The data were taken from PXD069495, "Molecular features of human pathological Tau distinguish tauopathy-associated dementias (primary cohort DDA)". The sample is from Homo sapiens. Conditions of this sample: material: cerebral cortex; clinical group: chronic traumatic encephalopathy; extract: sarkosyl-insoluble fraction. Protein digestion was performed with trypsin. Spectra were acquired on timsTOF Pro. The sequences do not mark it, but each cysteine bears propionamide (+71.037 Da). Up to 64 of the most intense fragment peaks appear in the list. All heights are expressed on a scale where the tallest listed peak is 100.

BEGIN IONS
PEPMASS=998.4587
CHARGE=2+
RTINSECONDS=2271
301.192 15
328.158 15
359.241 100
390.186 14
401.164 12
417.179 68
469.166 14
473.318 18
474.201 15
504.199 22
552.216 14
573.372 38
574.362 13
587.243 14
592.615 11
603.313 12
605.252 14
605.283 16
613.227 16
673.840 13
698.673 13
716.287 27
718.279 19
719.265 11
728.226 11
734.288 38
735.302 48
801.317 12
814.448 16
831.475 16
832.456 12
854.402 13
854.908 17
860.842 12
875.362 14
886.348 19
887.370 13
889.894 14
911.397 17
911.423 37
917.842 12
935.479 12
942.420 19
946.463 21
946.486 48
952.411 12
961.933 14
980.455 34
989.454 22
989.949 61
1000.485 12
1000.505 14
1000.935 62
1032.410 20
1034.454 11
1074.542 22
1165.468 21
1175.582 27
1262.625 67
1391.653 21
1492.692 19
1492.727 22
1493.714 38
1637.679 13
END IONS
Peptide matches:
- SSNQSTESTQDEETLALR (0.99)
Formula: C78H130N24O37; Theoretical neutral mass: 1994.9029 Da; Precursor error: -0.0 ppm; Matched intensity: 50%; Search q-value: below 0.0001; Protein match: Uncharacterized protein KIAA0513 (KIAA0513, O60268); Location: 79-96; Protein's organism: Homo sapiens; Specificity: one end was not made by the enzyme; Order not fixed by the main ion series: T14-L15, A16-R18
Assigned peaks: 359.241 (y3 +ALR), 573.372 (y5 +TL), 946.486 (y8 +DEE), 1074.542 (y9 +Q), 1175.582 (y10 +T), 1262.625 (y11 +S), 1391.653 (y12 +E), 1492.727 (y13 +T), 854.402 (y15++ +QS), 911.423 (y16++ +N), 417.179 (b4), 504.199 (b5 +S), 605.252 (b6 +T), 734.288 (b7 +E), 1165.468 (b11), 1637.679 (b15), 587.243 (b6-H2O), 716.287 (b7-H2O), 1032.410 (b10-H2O), 989.454 (precursor-H2O++), 989.949 (precursor-NH3++), 854.908 (y15++ isotope)